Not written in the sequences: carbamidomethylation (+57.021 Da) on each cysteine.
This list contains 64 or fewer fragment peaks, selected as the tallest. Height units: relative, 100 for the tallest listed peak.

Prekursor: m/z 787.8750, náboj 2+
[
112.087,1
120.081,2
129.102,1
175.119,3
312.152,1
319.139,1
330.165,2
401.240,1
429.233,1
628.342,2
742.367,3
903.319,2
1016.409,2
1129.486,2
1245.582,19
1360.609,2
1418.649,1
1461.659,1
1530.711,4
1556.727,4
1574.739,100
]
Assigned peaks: no assignments
Proposed peptides: unknown
Precursor neutral mass: 1573.735 Da

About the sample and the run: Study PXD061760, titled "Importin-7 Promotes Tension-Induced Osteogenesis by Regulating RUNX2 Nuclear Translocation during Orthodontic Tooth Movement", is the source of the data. Species: Rattus norvegicus. Enzymatic digestion was performed using trypsin. Measurements were performed with Q Exactive as the instrument. These are deconvoluted peaks, so an ion of higher charge, the precursor included, can appear at its 1+ m/z.